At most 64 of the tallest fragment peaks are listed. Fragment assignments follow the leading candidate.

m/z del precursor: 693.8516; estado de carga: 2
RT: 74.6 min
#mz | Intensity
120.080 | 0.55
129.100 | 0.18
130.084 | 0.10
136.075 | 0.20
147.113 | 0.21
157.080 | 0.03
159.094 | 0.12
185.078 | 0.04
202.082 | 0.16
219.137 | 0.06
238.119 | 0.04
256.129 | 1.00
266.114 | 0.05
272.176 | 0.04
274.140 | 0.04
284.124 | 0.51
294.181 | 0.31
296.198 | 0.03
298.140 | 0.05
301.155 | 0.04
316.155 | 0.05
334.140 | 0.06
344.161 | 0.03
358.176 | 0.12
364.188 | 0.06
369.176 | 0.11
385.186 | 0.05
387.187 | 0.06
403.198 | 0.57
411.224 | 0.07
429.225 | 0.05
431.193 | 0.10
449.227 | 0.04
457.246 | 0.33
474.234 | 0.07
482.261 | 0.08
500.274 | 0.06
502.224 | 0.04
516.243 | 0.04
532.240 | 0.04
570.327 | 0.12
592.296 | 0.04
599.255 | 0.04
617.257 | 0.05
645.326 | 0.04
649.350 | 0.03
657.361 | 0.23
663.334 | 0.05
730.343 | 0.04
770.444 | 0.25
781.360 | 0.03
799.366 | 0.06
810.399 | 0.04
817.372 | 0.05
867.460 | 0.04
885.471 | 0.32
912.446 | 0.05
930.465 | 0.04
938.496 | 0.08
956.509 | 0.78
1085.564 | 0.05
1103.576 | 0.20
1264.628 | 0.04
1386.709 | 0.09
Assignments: y1 at 147.11, y2 at 294.18, y3 at 457.25, y4 at 570.33, y5 at 657.36, y6 at 770.44, y7 at 885.47, y8 at 956.51, y9 at 1103.58, b3 at 284.12, b4 at 431.19, b6 at 617.26, b7 at 730.34, b8 at 817.37, b9 at 930.47, y7-H2O at 867.46, y8-H2O at 938.50, y9-H2O at 1085.56, b3-H2O at 266.11, b8-H2O at 799.37, b9-H2O at 912.45, a3 at 256.13, a4 at 403.20, internal FAD at 334.14, internal N[-17.0265]VF at 344.16, internal SLY at 364.19, internal ADLS at 387.19, immonium F at 120.08, immonium Y at 136.08
Top candidate: SN[-17.0265]VFADLSLYFK (0.25)
Measured neutral mass: 1385.689 Da

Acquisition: Protease for the digest: trypsin.